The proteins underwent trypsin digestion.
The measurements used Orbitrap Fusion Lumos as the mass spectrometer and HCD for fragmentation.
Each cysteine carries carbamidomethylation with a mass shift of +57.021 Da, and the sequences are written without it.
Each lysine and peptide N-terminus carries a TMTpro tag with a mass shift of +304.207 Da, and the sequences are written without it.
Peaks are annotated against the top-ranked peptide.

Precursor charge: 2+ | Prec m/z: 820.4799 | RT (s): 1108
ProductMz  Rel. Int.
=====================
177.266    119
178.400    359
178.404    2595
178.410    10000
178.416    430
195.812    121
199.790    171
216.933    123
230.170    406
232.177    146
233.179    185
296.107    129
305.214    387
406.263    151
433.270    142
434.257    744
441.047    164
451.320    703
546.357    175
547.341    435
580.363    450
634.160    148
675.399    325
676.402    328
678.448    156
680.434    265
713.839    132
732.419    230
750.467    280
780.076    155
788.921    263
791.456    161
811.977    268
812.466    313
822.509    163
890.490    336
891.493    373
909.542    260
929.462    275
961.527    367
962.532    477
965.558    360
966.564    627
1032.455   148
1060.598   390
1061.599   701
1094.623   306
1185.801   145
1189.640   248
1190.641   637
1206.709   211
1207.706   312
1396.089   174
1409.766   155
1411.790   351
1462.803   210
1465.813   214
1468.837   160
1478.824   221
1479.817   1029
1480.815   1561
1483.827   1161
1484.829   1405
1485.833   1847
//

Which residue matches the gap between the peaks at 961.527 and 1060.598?
The gap is 99.071, which matches valine (V), residue mass 99.068.

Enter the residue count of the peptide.
A total of 10 residues.

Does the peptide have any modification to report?
The answer is no.

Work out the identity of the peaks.
451.320 [y1 +K], 580.363 [y2 +E], 750.467 [y4 +AV], 965.558 [y7 +GSA], 1206.709 [y9 +LQ], 434.257 [b1 +E], 547.341 [b2 +L], 675.399 [b3 +Q], 732.419 [b4 +G], 890.490 [b6 +SA], 961.527 [b7 +A], 1060.598 [b8 +V], 1189.640 [b9 +E], 406.263 [a1], 305.214 [tag ion], 891.493 [b6 13C], 1207.706 [y9 13C]

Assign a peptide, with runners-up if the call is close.
ELQGSAAVEK, 0.99